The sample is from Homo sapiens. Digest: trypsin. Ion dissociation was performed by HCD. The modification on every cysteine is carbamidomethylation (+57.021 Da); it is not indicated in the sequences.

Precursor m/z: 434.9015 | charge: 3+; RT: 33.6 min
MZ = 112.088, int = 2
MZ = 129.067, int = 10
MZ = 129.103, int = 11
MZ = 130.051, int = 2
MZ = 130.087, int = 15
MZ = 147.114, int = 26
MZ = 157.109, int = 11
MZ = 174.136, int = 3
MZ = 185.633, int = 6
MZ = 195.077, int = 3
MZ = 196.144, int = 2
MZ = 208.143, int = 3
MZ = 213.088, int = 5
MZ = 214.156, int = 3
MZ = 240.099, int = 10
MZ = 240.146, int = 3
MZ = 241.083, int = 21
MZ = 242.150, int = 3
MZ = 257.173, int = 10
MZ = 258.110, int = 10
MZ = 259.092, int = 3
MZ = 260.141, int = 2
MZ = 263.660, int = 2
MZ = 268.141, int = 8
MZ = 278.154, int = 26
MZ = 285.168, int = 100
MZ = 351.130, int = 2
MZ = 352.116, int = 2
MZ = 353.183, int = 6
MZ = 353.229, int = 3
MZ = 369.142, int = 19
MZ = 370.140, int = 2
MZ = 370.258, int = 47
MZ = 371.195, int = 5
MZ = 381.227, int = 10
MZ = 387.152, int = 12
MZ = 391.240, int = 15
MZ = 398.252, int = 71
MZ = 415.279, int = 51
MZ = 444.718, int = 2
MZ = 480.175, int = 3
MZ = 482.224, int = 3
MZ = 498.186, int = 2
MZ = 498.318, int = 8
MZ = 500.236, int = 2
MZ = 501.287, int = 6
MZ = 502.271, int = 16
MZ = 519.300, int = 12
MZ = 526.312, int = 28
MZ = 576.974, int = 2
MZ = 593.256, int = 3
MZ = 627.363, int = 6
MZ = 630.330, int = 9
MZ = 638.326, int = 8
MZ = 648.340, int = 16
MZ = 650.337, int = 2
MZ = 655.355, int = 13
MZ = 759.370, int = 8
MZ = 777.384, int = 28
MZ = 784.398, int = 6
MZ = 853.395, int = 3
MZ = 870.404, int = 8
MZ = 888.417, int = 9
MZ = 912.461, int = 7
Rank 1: RQLQEEQLMK (confidence 99%)
Modified residues: none | Mass error: +5.0 ppm | Share of listed intensity explained: 82% | Backbone bonds with an ion: 8 of 9 | Taxon: Homo sapiens | Measured neutral mass: 1301.683 Da | Order not shown by the fragments: R1-Q2
Annotated peaks:
112.088,Imm-R-NH3
129.103,y1-H2O
130.087,y1-NH3
147.114,y1
214.156,internal QL-CO
240.099,internal QE-H2O
241.083,internal EE-H2O
242.150,internal QL
257.173,a2
258.110,internal QE
259.092,internal EE
263.660,b4^2
268.141,b2-NH3
278.154,y2
285.168,b2
353.183,internal LQE-H2O
369.142,internal QEE-H2O
370.258,a3
371.195,internal LQE
381.227,b3-NH3
387.152,internal QEE
391.240,y3
398.252,b3
498.318,a4
500.236,internal LQEE
501.287,y4-H2O
502.271,y4-NH3
519.300,y4
526.312,b4
627.363,a5
630.330,y5-H2O
638.326,b5-NH3
648.340,y5
655.355,b5
759.370,y6-H2O
777.384,y6
784.398,b6
888.417,y7-NH3
912.461,b7